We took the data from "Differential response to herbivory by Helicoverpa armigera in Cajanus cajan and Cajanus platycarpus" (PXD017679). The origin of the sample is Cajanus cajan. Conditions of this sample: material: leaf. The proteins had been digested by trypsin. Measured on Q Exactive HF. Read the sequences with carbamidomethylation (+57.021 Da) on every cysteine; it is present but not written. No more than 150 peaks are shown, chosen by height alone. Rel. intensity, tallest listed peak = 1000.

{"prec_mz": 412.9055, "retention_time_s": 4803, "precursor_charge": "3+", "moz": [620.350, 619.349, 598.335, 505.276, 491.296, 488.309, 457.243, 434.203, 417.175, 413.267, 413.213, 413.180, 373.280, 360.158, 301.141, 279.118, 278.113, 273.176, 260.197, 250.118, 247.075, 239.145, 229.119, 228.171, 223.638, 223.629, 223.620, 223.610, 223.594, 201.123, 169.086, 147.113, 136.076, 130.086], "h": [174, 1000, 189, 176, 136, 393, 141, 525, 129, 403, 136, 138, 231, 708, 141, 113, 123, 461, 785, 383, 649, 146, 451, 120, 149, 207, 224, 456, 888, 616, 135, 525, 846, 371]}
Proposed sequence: VKNYIMDILK
Confidence: confident
Could also be: none
PTMs: none
Formula: C57H97N13O15S
Explained intensity: 43%
Backbone bonds with an ion: 7 of 9
Protein: Allene oxide synthase, chloroplastic (KK1_034946, A0A151RMB3)
Species: Cajanus cajan
Measured neutral mass: 1235.695 Da
Order not shown by the fragments: V1-K2, N3-Y4
Ion assignments: 130.086 y1-NH3, 136.076 Imm-Y, 147.113 y1, 228.171 b2, 260.197 y2, 360.158 internal-IMD, 373.280 y3, 488.309 y4, 505.276 b4, 619.349 y5, 620.350 y5 13C